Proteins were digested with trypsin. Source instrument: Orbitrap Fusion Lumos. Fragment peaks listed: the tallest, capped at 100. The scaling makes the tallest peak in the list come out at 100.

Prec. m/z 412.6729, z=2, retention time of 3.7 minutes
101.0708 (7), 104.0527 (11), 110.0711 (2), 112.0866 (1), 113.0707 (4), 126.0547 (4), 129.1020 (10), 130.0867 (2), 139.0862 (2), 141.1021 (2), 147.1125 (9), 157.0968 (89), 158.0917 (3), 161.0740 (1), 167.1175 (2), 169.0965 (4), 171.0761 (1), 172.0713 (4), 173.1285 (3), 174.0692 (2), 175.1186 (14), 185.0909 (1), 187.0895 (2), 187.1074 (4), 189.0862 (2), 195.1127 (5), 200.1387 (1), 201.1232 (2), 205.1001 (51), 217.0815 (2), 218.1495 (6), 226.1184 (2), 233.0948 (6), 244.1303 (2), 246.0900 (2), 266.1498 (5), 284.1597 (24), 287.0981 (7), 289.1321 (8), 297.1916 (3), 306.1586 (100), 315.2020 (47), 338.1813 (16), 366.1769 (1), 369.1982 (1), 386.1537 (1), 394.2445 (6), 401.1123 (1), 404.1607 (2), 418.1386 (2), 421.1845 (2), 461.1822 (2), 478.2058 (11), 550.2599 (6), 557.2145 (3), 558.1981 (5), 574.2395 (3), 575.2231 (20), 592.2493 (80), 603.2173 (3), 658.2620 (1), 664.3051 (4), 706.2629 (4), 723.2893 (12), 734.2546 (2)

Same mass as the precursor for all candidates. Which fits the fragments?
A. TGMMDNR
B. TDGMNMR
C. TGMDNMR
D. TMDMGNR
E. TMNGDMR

Select E (TMNGDMR).

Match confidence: almost certain
Assignments: imm. M = 104.0527, imm. R-NH3 = 112.0866, y1-NH3 = 158.0917, internal-NG = 172.0713, y1 = 175.1186, a2 = 205.1001, b2 = 233.0948, internal-MN = 246.0900, internal-NGD = 287.0981, y2-NH3 = 289.1321, y2 = 306.1586, b4 = 404.1607, internal-MNGD = 418.1386, y3 = 421.1845, y4-NH3 = 461.1822, y4 = 478.2058, y5-H2O = 574.2395, y5-NH3 = 575.2231, y5 = 592.2493, y6-NH3 = 706.2629, y6 = 723.2893